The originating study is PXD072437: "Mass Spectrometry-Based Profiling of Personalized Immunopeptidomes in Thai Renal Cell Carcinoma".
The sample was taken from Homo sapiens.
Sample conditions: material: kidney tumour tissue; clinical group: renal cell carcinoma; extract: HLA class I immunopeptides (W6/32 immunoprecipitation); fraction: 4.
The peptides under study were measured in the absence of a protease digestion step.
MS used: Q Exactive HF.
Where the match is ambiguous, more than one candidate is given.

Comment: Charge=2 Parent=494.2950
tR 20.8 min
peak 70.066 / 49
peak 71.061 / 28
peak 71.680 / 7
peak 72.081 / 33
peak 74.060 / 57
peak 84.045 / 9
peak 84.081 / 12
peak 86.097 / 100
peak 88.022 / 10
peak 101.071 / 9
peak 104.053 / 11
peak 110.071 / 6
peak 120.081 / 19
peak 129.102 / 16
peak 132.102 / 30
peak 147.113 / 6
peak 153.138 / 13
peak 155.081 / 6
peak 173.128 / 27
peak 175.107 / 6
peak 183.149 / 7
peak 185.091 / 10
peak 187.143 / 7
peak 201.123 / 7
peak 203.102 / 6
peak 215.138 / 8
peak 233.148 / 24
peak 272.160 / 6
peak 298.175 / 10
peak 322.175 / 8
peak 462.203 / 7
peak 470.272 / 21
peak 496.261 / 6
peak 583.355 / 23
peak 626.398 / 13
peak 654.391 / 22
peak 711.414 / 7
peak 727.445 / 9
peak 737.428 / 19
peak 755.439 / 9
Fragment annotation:
ion	m/z
y1	132.102
y2	233.148
b4	470.272
b5	583.355
b6	654.391
b7	755.439
y2-18	215.138
b7-18	737.428
a6	626.398
a7	727.445
imm. T	74.060
imm. E-18	84.045
imm. L/I	86.097
Rank 1: RAIELATTL (near certain, 99%)
Modified residues: none | Chemical formula: C43H78N12O14 | Calculated monoisotopic mass: 986.5760 Da | Mass error: -0.6 ppm | Matched intensity: 50% | Protein: N-alpha-acetyltransferase 15, NatA auxiliary subunit (NAA15, Q9BXJ9) | Species: Homo sapiens | Observed mass: 986.575 Da